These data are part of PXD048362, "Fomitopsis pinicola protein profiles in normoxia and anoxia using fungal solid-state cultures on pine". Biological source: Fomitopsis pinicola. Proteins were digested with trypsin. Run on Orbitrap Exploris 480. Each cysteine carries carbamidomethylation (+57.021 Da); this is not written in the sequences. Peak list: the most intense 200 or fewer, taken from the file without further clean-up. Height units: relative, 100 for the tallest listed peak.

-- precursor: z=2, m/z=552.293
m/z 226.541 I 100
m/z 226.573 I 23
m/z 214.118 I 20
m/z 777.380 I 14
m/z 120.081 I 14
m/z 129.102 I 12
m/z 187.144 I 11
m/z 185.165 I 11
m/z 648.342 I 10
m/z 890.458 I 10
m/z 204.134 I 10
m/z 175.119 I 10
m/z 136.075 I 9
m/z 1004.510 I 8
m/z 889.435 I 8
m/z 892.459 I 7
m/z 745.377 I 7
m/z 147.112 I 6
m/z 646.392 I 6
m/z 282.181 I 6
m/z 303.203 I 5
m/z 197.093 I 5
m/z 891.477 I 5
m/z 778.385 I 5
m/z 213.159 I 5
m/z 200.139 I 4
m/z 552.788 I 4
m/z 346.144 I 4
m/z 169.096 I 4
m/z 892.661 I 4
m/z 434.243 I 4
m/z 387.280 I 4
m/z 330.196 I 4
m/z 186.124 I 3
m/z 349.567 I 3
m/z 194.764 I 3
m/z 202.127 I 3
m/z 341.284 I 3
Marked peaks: 147.112 y1 +K, 204.134 y2 +G, 303.203 y3 +V, 434.243 y4 +M, 648.342 y6 +VD, 777.380 y7 +E, 890.458 y8 +I, 1004.510 y9 +N, 214.118 b2 +VN, 129.102 y1-H2O, 197.093 b2-NH3, 186.124 a2, 346.144 internal VDM, 778.385 y7 isotope
Putative IDs:
- VNIEVDMVGK (99%)
Mods: none
Calculated monoisotopic mass: 1102.5692 Da
Share of listed intensity explained: 32%
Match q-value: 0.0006
Observed mass: 1102.571 Da
Stretches of unproven order: V5-D6